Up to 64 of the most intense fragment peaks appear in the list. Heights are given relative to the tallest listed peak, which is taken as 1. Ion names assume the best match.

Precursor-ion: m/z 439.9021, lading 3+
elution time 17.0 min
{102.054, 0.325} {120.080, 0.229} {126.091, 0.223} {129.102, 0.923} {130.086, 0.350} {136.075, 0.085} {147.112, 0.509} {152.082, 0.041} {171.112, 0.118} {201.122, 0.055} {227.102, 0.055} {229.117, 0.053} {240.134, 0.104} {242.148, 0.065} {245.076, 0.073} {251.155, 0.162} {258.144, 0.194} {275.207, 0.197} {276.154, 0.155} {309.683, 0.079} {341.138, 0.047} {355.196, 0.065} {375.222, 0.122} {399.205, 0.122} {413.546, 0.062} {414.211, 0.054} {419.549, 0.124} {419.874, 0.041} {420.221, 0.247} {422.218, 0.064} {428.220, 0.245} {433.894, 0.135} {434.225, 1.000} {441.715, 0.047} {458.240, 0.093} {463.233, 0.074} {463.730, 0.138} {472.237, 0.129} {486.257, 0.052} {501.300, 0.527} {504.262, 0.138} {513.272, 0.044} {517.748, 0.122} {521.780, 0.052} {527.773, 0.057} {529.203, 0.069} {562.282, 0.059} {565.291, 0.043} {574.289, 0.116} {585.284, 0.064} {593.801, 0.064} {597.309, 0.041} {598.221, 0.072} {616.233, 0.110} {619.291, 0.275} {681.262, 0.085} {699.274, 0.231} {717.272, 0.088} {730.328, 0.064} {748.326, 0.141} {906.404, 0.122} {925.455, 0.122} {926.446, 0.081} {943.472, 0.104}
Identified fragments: 147.112: y1 +K, 276.154: y2 +E, 375.222: y3 +V, 504.262: y4 +E, 619.291: y5 +D, 748.326: y6 +E, 906.404: y8 +GT, 517.748: y9++ +K, 574.289: y10++ +L, 171.112: b1 +(ac)-K, 943.472: b8, 472.237: b8++, 521.780: b9++ +V, 129.102: y1-H2O, 130.086: y1-NH3, 258.144: y2-H2O, 486.257: y4-H2O, 730.328: y6-H2O, 565.291: y10-H2O++, 399.205: b7-NH3++, 925.455: b8-H2O, 926.446: b8-NH3, 463.233: b8-H2O++, 463.730: b8-NH3++, 433.894: prec-H2O+++, 434.225: prec-NH3+++, 201.122: int(EV-CO), 229.117: int(EV), 245.076: int(ED), 102.054: imm(E)
Putative IDs:
  (ac)-KLKGTEDEVEK | 0.99
Modified residues: acetylation on the N-terminus
Molecular formula: C56H96N14O22
Precursor mass error: +1.6 ppm
Intensity explained: 61%
Source protein: Tropomyosin beta chain (TPM2, P07951)

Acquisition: Sample origin: Homo sapiens. Protease used: trypsin. Tandem mass spectra were obtained by HCD.